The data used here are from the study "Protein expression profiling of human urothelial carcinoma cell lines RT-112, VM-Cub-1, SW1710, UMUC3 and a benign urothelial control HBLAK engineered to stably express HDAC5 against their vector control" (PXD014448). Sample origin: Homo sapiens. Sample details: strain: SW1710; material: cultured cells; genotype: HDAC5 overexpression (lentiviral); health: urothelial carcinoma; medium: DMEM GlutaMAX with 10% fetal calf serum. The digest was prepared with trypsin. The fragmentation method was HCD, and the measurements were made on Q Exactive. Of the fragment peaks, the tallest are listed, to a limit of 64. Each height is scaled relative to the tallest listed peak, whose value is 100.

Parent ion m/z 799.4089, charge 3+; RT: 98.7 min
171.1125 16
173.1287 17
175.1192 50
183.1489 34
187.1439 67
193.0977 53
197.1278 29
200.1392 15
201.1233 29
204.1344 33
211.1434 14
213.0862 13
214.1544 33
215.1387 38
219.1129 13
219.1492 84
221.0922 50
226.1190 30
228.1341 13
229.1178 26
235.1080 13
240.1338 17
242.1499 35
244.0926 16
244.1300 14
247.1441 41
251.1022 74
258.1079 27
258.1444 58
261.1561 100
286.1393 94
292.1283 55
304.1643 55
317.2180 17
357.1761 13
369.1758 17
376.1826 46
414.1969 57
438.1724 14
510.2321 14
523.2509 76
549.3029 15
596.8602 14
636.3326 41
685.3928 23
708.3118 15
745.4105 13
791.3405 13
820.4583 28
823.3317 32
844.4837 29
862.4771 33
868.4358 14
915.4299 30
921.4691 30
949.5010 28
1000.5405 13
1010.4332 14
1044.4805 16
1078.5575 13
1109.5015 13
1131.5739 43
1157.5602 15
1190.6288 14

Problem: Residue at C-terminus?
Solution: Lysine, symbol K.

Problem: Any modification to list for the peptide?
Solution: Yes, it bears carbamidomethylation on the N-terminus.

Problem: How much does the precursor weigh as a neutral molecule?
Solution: The m/z less the proton mass (1.00728), all multiplied by 3, is 2395.205 Da.

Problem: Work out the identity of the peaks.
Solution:
261.1561 y2
376.1826 y3
523.2509 y4
636.3326 y5
820.4583 y7
949.5010 y8
1190.6288 y10
171.1125 b1
286.1393 b2
414.1969 b3
244.1300 y2-NH3
258.1444 a2
357.1761 DQL internal
438.1724 GDHQ internal

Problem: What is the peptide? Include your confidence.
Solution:
  [Carbamidomethyl]-IDQLEGDHQLIQEALIFDNK, good, 90%

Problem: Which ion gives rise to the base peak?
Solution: m/z 261.1561 is labelled y2, which refers to the last 2 residues (NK), charge 1+.